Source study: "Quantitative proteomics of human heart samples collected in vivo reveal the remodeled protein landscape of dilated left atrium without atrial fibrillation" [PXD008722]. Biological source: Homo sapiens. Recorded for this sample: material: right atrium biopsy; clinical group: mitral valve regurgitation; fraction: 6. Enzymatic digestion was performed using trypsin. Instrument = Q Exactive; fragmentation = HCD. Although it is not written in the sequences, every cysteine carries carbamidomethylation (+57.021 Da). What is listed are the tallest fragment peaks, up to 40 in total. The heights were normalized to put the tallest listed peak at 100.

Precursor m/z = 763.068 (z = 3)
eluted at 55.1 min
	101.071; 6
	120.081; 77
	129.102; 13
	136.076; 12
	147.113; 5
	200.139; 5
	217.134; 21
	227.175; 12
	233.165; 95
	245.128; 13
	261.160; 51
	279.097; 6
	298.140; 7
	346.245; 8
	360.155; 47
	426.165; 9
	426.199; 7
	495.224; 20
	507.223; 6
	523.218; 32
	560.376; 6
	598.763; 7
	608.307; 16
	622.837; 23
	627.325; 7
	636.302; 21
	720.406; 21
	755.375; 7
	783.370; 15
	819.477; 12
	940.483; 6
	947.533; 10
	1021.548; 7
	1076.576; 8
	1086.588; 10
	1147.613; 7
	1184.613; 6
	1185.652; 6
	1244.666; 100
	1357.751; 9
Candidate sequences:
1. FIFPFDYLPAEQVCTIAKK 0.99
Modified residues: only the fixed ones
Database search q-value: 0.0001
Protein match: Dysferlin (DYSF, O75923)
Species: Homo sapiens
Observed mass: 2286.182 Da
Annotation:
* 147.113 = y_1
* 346.245 = y_3
* 560.376 = y_5
* 720.406 = y_6
* 819.477 = y_7
* 947.533 = y_8
* 1076.576 = y_9
* 1147.613 = y_10
* 1244.666 = y_11
* 622.837 = y_11^2
* 1357.751 = y_12
* 940.483 = y_16^2
* 627.325 = y_16^3
* 261.160 = b_2
* 129.102 = y_1-H2O
* 233.165 = a_2
* 200.139 = int. AK
* 217.134 = int. FP-CO
* 245.128 = int. FP
* 279.097 = int. DY
* 298.140 = int. PAE
* 360.155 = int. PFD
* 426.165 = int. FDY
* 426.199 = int. PAEQ
* 507.223 = int. FPFD
* 523.218 = int. PFDY
* 636.302 = int. PFDYL
* 101.071 = immonium Q
* 120.081 = immonium F
* 136.076 = immonium Y